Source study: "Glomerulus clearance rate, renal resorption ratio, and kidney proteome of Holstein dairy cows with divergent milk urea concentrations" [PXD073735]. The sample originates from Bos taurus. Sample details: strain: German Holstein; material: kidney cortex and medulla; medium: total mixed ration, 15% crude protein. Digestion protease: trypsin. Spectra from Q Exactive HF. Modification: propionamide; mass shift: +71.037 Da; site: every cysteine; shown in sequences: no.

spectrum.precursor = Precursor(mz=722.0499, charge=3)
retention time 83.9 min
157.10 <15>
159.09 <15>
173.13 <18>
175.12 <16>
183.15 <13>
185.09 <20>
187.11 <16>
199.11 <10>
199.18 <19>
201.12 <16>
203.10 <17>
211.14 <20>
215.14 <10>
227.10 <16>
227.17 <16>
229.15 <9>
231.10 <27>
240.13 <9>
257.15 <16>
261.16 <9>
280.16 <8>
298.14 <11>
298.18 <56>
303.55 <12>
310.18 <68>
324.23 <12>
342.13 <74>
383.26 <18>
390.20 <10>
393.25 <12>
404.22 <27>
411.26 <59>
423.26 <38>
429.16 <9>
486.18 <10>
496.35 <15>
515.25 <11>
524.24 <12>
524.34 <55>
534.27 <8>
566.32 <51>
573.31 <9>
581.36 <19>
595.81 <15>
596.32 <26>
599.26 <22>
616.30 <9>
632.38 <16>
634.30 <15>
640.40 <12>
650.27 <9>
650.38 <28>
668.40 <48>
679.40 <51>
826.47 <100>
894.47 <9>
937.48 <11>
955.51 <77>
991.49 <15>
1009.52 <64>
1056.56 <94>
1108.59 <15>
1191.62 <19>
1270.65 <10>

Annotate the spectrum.
310.18 is y2 | 423.26 is y3 | 566.32 is y4 | 679.40 is y5 | 826.47 is y6 | 955.51 is y7 | 1056.56 is y8 | 1270.65 is y10 | 185.09 is b2 | 298.18 is b3 | 411.26 is b4 | 524.34 is b5 | 581.36 is b6 | 668.40 is b7 | 1009.52 is b10 | 1108.59 is b11 | 280.16 is b3-H2O | 393.25 is b4-H2O | 650.38 is b7-H2O | 1191.62 is b12-H2O | 157.10 is a2 | 383.26 is a4 | 496.35 is a5 | 640.40 is a7 | 173.13 is int(VT-CO) | 183.15 is int(PI-CO) | 199.11 is int(PE-CO) | 199.18 is int(II-CO) | 201.12 is int(VT) | 203.10 is int(TE-CO) | 211.14 is int(PI) | 227.10 is int(PE) | 227.17 is int(II) | 229.15 is int(LE[Methyl]-CO) | 231.10 is int(TE) | 257.15 is int(LE[Methyl]) | 261.16 is int(FL) | 324.23 is int(PII) | 342.13 is int(PED) | 390.20 is int(EFL) | 404.22 is int(FLE[Methyl])

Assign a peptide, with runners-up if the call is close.
SPIILGSPEDVTEFLE[Methyl]IYK
Certainty: 0.90

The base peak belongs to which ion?
The annotation at m/z 826.47 is y6, which stands for the last 6 residues (FLEIYK), charge 1+.